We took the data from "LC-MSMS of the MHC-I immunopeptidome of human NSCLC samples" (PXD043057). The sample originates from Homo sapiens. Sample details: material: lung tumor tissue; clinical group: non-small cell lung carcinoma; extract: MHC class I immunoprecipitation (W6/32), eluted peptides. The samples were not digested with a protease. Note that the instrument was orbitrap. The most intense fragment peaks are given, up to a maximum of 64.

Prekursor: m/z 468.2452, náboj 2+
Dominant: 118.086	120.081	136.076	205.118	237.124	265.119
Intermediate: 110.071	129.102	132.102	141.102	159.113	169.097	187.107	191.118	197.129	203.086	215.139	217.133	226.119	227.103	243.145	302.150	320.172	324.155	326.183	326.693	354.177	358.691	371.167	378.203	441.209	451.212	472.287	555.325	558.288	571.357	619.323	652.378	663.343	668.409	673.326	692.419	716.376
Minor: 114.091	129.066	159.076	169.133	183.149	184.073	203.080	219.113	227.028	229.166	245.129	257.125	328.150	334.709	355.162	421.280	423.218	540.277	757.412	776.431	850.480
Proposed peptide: TYLPAGQSV
Match probability: 0.95
Modifications: none | Molecular formula: C42H66N10O14 | Calculated monoisotopic mass: 934.4760 Da | Precursor mass error: -0.2 ppm | Share of listed intensity explained: 41% | Backbone bonds with an ion: 4 of 8 | Protein match: Prohibitin 1 (PHB1, P35232) | Protein positions: 258-266 | Organism: Homo sapiens | Measured neutral mass: 934.476 Da
Fragment assignments: 118.086 [y1], 136.076 [imm Y], 187.107 [y2-H2O], 205.118 [y2], 226.119 [int PAG], 237.124 [a2], 257.125 [int AGQ], 265.119 [b2], 354.177 [int PAGQ], 378.203 [b3], 441.209 [int PAGQS], 540.277 [y6-H2O], 558.288 [y6]